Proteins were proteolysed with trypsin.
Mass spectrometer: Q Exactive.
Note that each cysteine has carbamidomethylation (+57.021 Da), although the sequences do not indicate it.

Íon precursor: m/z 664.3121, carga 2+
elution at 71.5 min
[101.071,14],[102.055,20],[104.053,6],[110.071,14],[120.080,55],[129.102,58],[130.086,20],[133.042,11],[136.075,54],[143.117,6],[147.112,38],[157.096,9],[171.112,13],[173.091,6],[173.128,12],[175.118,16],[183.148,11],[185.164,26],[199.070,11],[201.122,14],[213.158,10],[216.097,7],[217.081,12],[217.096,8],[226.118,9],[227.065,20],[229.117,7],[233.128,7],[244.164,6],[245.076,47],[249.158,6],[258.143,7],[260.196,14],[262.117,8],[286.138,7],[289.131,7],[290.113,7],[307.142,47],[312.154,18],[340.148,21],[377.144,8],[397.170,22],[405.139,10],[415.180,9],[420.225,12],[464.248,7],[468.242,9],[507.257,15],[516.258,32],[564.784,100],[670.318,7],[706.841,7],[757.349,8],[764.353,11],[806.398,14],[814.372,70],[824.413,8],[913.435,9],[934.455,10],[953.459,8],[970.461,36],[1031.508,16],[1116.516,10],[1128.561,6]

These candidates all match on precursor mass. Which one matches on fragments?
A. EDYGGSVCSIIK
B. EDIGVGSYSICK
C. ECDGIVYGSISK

Candidate B, EDIGVGSYSICK.

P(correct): 0.99
Assigned peaks: 147.112: y1, 307.142: y2, 420.225: y3, 507.257: y4, 670.318: y5, 757.349: y6, 814.372: y7, 913.435: y8, 970.461: y9, 245.076: b2, 415.180: b4, 129.102: y1-18, 130.086: y1-17, 289.131: y2-18, 290.113: y2-17, 227.065: b2-18, 340.148: b3-18, 397.170: b4-18, 102.055: a1, 217.081: a2, 143.117: int(IG-28), 157.096: int(GV), 171.112: int(IG), 173.128: int(SI-28), 201.122: int(SI), 229.117: int(DI), 286.138: int(DIG), 133.042: imm. C(cam), 136.075: imm. Y